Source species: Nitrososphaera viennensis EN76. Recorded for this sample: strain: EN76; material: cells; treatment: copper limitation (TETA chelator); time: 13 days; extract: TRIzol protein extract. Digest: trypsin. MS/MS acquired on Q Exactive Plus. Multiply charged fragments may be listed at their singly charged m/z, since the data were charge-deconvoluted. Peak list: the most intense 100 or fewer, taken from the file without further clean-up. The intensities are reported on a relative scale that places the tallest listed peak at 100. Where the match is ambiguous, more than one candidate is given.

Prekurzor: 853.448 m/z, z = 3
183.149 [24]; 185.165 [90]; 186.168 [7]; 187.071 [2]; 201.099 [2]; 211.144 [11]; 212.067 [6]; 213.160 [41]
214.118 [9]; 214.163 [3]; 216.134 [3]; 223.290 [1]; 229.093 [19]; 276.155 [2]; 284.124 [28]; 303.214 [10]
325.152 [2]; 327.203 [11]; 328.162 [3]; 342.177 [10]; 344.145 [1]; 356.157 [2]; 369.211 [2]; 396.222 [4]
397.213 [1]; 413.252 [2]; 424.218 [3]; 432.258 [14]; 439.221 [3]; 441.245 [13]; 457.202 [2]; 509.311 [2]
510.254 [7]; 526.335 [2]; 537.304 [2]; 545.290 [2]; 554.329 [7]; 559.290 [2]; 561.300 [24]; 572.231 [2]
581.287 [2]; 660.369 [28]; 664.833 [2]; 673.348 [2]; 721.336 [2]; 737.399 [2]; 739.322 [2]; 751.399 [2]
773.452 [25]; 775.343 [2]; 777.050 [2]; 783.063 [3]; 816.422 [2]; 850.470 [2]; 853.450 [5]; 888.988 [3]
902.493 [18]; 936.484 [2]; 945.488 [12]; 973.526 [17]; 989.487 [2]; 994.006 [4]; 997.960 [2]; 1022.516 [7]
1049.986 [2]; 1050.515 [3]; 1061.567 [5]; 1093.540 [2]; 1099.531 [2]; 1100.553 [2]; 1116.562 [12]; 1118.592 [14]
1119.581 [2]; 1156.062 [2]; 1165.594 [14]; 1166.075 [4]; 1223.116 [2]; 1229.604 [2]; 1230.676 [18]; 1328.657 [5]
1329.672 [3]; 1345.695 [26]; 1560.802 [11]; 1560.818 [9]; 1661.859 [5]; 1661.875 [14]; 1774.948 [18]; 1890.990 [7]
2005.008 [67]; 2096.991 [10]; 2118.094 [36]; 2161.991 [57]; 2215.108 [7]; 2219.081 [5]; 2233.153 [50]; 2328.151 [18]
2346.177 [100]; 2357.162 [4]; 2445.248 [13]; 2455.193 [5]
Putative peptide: IVNNLDDLTSKDLGSAELVEERK (confident, 99%)
Chemical formula: C108H184N30O41 | Monoisotopic mass: 2557.3235 Da | Intensity explained: 69% | Measured neutral mass: 2557.322 Da | Order not shown by the fragments: G14-S15, R22-K23
Fragment annotation: y2 (303.21), y3 (432.26), y4 (561.30), y5 (660.37), y6 (773.45), y7 (902.49), y8 (973.53), y10²⁺ (559.29), y11 (1230.68), y12 (1345.70), y12²⁺ (673.35), y13²⁺ (737.40), y14 (1560.82), y15 (1661.88), y16 (1774.95), y17²⁺ (945.49), y18 (2005.01), y19 (2118.09), y20²⁺ (1116.56), y21 (2346.18), y22 (2445.25), y22²⁺ (1223.12), b2 (213.16), b3 (327.20), b4 (441.25), b5 (554.33), b12 (1328.66), b12²⁺ (664.83), y10-NH3 (1100.55), y17-H2O²⁺ (936.48), y18-H2O²⁺ (994.01), y20-NH3 (2215.11), y21-H2O (2328.15), b4-NH3 (424.22), b5-NH3 (537.30), a2 (185.17), a4 (413.25), a5 (526.34), parent³⁺ (853.45), int NN-CO (201.10), int VN (214.12), int SK (216.13), int NN (229.09), int VNN (328.16), int NNL (342.18), int LDD (344.15), int NNLD (457.20), a2 iso1 (186.17), b2 iso1 (214.16), b12 iso1 (1329.67)